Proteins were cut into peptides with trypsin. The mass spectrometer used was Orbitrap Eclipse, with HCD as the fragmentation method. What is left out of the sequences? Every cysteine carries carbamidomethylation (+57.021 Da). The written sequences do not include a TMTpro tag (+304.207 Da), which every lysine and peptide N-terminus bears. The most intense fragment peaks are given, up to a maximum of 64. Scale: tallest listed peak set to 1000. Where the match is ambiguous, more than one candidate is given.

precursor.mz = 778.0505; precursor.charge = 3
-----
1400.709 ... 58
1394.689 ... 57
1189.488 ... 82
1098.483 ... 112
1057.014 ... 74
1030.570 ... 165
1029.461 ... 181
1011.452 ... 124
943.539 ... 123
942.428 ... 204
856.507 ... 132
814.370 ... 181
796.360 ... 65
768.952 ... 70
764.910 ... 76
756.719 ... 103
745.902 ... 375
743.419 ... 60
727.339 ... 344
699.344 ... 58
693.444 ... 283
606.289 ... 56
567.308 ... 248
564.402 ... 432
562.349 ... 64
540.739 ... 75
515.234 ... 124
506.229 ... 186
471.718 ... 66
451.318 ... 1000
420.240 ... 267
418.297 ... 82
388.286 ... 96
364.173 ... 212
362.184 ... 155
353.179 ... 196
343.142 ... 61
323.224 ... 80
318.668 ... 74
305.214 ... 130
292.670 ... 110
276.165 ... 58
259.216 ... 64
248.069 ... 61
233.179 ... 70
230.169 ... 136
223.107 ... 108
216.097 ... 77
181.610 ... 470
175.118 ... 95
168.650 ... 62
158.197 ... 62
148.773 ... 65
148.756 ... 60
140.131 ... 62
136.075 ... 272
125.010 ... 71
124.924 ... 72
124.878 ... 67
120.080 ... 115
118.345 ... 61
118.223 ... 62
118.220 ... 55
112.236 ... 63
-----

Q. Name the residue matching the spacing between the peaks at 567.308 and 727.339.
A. Peak-to-peak difference 160.031; matches cysteine (C) with carbamidomethylation, residue mass 160.031.

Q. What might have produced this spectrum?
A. DFCSQSCLSSYELK, confident

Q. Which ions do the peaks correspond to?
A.
mz,ion
451.318,y1
564.402,y2
693.444,y3
856.507,y4
943.539,y5
1030.570,y6
420.240,b1
567.308,b2
727.339,b3
814.370,b4
942.428,b5
1029.461,b6
1189.488,b7
796.360,b4-H2O
1011.452,b6-H2O
699.344,a3
216.097,internal-SQ
248.069,internal-CS
120.080,imm(F)
136.075,imm(Y)
305.214,tag ion

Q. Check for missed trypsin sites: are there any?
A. Missed sites: 0.

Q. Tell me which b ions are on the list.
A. b1, b2, b3, b4, b5, b6 and b7.

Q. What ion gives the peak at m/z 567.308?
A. m/z: 567.308 | Ion: b2 | Description: the first 2 residues (DF), charge 1+